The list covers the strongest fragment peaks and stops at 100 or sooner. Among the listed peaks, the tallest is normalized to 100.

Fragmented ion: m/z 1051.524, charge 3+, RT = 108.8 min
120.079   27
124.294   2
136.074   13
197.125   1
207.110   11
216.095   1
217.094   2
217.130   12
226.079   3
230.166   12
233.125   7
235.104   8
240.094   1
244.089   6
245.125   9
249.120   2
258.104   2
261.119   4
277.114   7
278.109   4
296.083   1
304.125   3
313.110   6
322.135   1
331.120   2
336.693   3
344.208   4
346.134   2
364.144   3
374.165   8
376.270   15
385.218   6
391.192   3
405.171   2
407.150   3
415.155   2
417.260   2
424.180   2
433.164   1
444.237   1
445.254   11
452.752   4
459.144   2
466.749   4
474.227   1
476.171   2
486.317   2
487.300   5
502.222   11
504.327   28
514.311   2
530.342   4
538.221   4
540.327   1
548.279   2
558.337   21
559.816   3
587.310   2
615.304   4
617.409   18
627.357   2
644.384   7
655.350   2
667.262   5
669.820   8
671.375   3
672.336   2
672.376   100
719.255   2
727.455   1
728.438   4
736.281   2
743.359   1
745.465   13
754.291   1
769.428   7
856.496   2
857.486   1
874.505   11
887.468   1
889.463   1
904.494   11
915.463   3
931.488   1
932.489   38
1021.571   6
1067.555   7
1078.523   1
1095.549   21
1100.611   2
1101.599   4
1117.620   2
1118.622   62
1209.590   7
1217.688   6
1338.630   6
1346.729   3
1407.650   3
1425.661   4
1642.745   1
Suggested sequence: (tmt)-NTLNPYYNESFSFEVPFEQIQK(tmt)
Match confidence: 99%
Alternative assignments: n/a
Modified residues: a TMT 6/10/11-plex tag on the N-terminus and a TMT 6/10/11-plex tag on K22
Elemental formula: C141[13C]8H216N30[15N]2O43
Share of listed intensity explained: 91%
Identified fragments: 120.079 is imm. F | 136.074 is imm. Y | 197.125 is internal VP | 207.110 is internal SF-CO | 216.095 is internal NE-CO | 217.094 is internal SF-H2O | 217.130 is internal PF-CO | 226.079 is internal NE-H2O | 230.166 is tag ion | 233.125 is internal PY-CO | 235.104 is internal SF | 240.094 is internal EQ-H2O | 244.089 is internal NE | 245.125 is internal PF | 249.120 is internal FE-CO | 258.104 is internal EQ | 261.119 is internal PY | 277.114 is internal FE | 278.109 is internal YN | 304.125 is internal SFS-H2O | 313.110 is internal NES-H2O | 322.135 is internal SFS | 331.120 is internal NES | 344.208 is b_1 | 346.134 is internal ESF-H2O | 364.144 is internal ESF | 374.165 is internal PFE | 376.270 is y_1 | 405.171 is internal FEQ | 407.150 is internal YNE | 417.260 is a_2 | 424.180 is internal PYY | 445.254 is b_2 | 486.317 is y_2-H2O | 487.300 is y_2-NH3 | 502.222 is internal PFEQ | 504.327 is y_2 | 530.342 is a_3 | 538.221 is internal NPYY | 540.327 is b_3-H2O | 558.337 is b_3 | 559.816 is y_7++ | 615.304 is internal PFEQI | 617.409 is y_3 | 644.384 is a_4 | 655.350 is b_4-NH3 | 667.262 is internal PYYNE | 672.376 is b_4 | 727.455 is y_4-H2O | 728.438 is y_4-NH3 | 743.359 is internal PFEQIQ | 745.465 is y_4 | 754.291 is internal PYYNES | 769.428 is b_5 | 856.496 is y_5-H2O | 857.486 is y_5-NH3 | 874.505 is y_5 | 904.494 is a_6 | 915.463 is b_6-NH3 | 932.489 is b_6 | 1021.571 is y_6 | 1067.555 is a_7 | 1078.523 is b_7-NH3 | 1095.549 is b_7 | 1100.611 is y_7-H2O | 1101.599 is y_7-NH3 | 1118.622 is y_7 | 1209.590 is b_8 | 1217.688 is y_8 | 1338.630 is b_9 | 1346.729 is y_9 | 1407.650 is b_10-H2O | 1425.661 is b_10 | 1642.745 is b_12-NH3

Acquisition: Source organism: Mus musculus. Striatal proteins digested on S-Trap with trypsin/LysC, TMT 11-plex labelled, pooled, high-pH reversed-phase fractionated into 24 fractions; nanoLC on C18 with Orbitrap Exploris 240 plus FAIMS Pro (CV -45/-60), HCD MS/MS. Recorded for this sample: run type: fraction series; material: striatum; mixed conditions: vehicle + L-dopa and sitagliptin + L-dopa; fraction: fraction 07. Proteins were digested with trypsin. Note that the data were acquired on Orbitrap Exploris 240 with HCD fragmentation.